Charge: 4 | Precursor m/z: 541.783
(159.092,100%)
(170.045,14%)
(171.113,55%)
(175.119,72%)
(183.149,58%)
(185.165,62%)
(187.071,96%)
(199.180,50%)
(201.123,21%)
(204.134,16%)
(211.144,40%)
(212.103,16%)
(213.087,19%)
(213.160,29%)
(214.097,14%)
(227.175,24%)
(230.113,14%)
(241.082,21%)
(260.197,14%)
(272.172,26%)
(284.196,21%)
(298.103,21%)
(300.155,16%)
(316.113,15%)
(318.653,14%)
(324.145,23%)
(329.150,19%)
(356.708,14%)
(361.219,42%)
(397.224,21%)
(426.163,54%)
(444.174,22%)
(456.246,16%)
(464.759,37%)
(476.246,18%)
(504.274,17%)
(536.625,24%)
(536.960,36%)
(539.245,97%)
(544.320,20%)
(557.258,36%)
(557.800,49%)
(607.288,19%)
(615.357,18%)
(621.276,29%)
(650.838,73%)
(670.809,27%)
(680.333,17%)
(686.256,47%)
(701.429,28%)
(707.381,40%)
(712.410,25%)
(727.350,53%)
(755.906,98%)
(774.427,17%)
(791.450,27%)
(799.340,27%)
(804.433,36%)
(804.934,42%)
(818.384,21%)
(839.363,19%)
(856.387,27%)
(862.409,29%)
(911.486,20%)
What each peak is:
  159.092 W immonium
  175.119 y1
  183.149 int LP-CO
  187.071 int EG
  201.123 int VT
  211.144 int LP
  230.113 a2
  241.082 b2-NH3
  272.172 y2
  298.103 b3-NH3
  300.155 int GEL
  316.113 int EGE
  324.145 int WH
  397.224 int PLW
  426.163 b4-H2O
  444.174 b4
  456.246 y7-NH3++
  464.759 y7++
  504.274 y11+++
  536.625 y12+++
  536.960 y12+++ iso1
  539.245 b5-H2O
  557.258 b5
  557.800 y8++
  650.838 y9++
  707.381 y10++
  755.906 y11++
  774.427 y6-NH3
  791.450 y6
  804.433 y12++
  804.934 y12++ iso1
  911.486 y7-NH3
Shortlist: {"QEGELPPLWWHYVTRPR": "almost certain, 99%"}
Modified residues: none | Calculated mass: 2163.1014 Da | Organism: Dicentrarchus labrax | Order taken from the database: Q1-E4, Y12-R15

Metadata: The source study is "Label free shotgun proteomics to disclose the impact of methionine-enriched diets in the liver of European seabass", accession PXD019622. The sample is from Dicentrarchus labrax. The sample: material: liver; time: 85 days of feeding. Protein digestion was performed with trypsin. Instrument: Q Exactive.